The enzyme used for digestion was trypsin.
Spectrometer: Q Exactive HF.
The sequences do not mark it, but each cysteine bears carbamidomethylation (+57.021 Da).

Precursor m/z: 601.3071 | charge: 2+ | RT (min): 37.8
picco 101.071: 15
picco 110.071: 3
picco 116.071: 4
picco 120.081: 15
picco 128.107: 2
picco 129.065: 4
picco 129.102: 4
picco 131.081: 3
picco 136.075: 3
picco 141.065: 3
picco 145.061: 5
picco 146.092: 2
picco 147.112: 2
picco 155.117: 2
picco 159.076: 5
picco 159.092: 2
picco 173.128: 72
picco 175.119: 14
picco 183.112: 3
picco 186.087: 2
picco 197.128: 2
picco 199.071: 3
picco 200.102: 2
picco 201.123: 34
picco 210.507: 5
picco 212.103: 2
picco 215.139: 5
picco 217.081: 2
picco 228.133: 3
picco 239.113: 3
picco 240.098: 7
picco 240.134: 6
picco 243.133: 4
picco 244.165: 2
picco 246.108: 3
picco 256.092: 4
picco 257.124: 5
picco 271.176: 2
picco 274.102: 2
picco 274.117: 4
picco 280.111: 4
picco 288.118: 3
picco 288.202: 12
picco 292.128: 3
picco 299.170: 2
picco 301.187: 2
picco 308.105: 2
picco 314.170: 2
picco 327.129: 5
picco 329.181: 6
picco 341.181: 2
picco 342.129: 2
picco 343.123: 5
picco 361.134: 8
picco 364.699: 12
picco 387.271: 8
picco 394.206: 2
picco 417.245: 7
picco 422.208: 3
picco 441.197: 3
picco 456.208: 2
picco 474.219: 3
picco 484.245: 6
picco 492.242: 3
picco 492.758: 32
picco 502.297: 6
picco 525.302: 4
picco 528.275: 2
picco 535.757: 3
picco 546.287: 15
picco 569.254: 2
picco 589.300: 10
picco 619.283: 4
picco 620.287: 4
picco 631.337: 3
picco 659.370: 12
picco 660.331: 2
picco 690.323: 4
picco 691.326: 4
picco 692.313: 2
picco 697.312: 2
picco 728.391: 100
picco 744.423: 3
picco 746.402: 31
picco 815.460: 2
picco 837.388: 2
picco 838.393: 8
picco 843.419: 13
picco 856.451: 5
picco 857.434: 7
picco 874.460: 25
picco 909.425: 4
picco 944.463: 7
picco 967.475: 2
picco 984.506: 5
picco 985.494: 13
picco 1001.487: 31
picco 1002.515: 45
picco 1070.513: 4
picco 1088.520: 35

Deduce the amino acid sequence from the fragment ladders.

The precursor ion (m/z 601.3071, charge 2+) has a neutral mass of 1200.600 Da.

Take water plus a proton (19.018) as the start and read the y series from the C-terminus:
y1 175.119: +156.101 = R
y2 288.202: +113.083 = L/I
y3 387.271: +99.069 = V
y4 502.297: +115.026 = D
y5 631.337: +129.040 = E
y6 728.391: +97.054 = P
y7 843.419: +115.028 = D
y8 944.463: +101.044 = T
y9 1001.487: +57.024 = G
y10 1088.520: +87.033 = S
Last y ion to MH+: 113.09 = L/I

b series read N-terminus first; origin at a proton (1.007):
b2 201.123: +200.116 = perhaps L/I + S, or T + V (order unknown)
b 474.219: +273.096 = perhaps C(+57.02) + L/I, or S + W (order unknown)

The spectrum is assigned to ISGTDPEDVIR, calculated mass 1200.599 Da. The steps do not tell L from I, so the letters chosen there are not shown by the ladders.

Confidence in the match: 99%
Peak annotations:
m/z 175.12: y1
m/z 288.20: y2
m/z 387.27: y3
m/z 502.30: y4
m/z 631.34: y5
m/z 728.39: y6
m/z 364.70: y6^2+
m/z 843.42: y7
m/z 944.46: y8
m/z 1001.49: y9
m/z 1088.52: y10
m/z 201.12: b2
m/z 474.22: b5
m/z 271.18: y2-NH3
m/z 492.24: y9-H2O^2+
m/z 1070.51: y10-H2O
m/z 535.76: y10-H2O^2+
m/z 183.11: b2-H2O
m/z 240.13: b3-H2O
m/z 341.18: b4-H2O
m/z 456.21: b5-H2O
m/z 173.13: a2
m/z 131.08: internal GT-CO
m/z 141.07: internal GT-H2O
m/z 145.06: internal SG
m/z 159.08: internal GT
m/z 199.07: internal TD-H2O
m/z 217.08: internal TD
m/z 246.11: internal SGT
m/z 256.09: internal GTD-H2O
m/z 274.10: internal GTD
m/z 342.13: internal DPE
m/z 361.13: internal SGTD
m/z 441.20: internal PEDV
Looks chimeric with: TVQQSLEEIR [z=2] - b3 329.18, y3 417.25, y4 546.29, y5 659.37, y6 746.40, y7 874.46, y8 1002.52